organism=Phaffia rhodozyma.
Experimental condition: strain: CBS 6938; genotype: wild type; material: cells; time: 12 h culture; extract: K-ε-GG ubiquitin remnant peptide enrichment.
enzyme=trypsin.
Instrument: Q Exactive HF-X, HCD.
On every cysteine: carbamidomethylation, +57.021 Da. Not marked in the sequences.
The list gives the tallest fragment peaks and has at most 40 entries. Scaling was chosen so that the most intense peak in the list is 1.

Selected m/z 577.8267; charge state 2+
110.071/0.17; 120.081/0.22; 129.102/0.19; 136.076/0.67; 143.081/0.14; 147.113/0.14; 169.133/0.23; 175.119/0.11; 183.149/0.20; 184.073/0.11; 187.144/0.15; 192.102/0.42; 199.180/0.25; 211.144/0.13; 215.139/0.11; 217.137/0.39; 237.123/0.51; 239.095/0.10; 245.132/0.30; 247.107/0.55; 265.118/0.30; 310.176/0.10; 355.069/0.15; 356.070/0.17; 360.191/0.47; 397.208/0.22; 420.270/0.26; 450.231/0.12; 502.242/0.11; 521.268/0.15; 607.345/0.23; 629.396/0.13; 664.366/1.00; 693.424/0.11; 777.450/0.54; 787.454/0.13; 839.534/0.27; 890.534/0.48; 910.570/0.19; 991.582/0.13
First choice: YTLIGPLSYK [near certain, 99%]
PTMs: none | Chemical formula: C56H87N11O15 | Monoisotopic mass: 1153.6383 Da | Error: +0.5 ppm | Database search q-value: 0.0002 | Protein match: Glycogen [starch] synthase (A0A0F7SSE9) | Position in protein: 48-57 | Species: Phaffia rhodozyma | Observed mass: 1153.639 Da
Fragment matches: {"y6": 664.37, "Y immonium": 136.08, "b2-H2O": 247.11, "y7": 777.45, "a2": 237.12, "y8": 890.53, "b3-H2O": 360.19, "b2": 265.12, "y5": 607.35, "y3": 397.21, "internal PL-CO": 183.15, "y1-H2O": 129.10, "internal TL-CO": 187.14, "y1": 147.11, "internal PL": 211.14, "y9": 991.58, "internal TL": 215.14, "y2": 310.18}